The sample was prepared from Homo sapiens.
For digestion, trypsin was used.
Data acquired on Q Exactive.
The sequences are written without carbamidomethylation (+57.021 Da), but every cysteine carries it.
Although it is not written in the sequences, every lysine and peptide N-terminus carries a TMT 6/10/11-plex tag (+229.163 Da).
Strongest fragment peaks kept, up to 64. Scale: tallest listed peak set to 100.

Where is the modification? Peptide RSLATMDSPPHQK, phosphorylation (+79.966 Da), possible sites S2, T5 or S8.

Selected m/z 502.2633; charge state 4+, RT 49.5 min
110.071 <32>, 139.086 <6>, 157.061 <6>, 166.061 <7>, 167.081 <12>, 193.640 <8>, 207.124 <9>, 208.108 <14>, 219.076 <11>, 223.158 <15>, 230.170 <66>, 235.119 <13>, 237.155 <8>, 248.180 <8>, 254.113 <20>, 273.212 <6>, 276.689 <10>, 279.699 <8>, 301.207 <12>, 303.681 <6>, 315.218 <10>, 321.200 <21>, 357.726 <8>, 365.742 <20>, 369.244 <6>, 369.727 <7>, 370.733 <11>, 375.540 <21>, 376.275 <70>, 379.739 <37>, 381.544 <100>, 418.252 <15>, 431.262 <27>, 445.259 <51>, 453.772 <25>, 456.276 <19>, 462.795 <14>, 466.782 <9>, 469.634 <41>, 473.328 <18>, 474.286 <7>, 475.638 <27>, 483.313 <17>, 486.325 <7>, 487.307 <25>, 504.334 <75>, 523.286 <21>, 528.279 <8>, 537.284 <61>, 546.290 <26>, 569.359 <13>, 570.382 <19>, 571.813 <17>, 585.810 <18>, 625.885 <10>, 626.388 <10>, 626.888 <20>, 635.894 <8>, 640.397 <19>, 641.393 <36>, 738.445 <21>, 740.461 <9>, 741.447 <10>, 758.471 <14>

Assigned site S8: RSLATMDS[+79.9663]PPHQK. b5 2+ at 379.739, b6 2+ at 445.259 and b5 at 758.471 will fit S8 but will not fit T5. The site that agrees with b5 2+ at 379.739, b6 2+ at 445.259 and b5 at 758.471 is S8 and not S2.

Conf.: very strong
Ion assignments: y2 504.334, y1 376.275, cleaved tag 230.170, b8-H3PO4 2+ 537.284, b6 2+ 445.259, b5 2+ 379.739, y3 641.393, immonium H 110.071, y2-NH3 487.307, y3 2+ 321.200, y4 738.445, b2-NH3 456.276, b4-NH3 640.397, b9-H3PO4 2+ 585.810, y5 2+ 418.252, b5 758.471, b3-NH3 569.359, internal PH 235.119, b5-H2O 2+ 370.733, b5-NH3 741.447, internal PH-CO 207.124, b5-H2O 740.461, b2 2+ 237.155, b1 2+ 193.640, y2-H2O 486.325, y4 2+ 369.727